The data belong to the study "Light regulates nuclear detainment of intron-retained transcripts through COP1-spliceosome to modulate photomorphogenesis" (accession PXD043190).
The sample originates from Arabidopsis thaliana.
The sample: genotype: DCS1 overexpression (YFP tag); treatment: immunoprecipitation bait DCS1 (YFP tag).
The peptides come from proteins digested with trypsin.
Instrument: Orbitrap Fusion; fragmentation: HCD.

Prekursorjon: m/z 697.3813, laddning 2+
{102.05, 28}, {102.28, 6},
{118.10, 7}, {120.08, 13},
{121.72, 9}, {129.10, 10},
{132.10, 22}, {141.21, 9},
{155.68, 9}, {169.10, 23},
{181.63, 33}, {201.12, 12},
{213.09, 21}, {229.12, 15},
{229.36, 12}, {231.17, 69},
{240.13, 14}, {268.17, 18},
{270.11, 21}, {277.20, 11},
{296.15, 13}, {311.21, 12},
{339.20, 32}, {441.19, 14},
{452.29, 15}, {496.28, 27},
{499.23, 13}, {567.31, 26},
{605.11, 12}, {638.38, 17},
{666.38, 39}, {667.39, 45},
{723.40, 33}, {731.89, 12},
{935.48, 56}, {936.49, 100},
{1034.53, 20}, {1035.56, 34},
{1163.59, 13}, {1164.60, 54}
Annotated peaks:
132.10: y1
231.17: y2
169.10: b2
240.13: b3
339.20: b4
452.29: b5
567.31: b6
666.38: b7
723.40: b8
935.48: b10
1163.59: b12
638.38: a7
268.17: int(PAV)
270.11: int(GPD)
441.19: int(PDVE)
102.05: imm E
Plausible peptides:
- APAVLDVGPDVEVL [0.99]
Modified residues: none; Explained intensity: 46%; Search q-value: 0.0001; From protein: Probable pyridoxal 5'-phosphate synthase subunit PDX2 (PDX2, Q8LAD0); Taxon: Arabidopsis thaliana; Precursor neutral mass: 1392.748 Da; Residues whose order the peaks leave open: A1-P2, P9-D10, V11-E12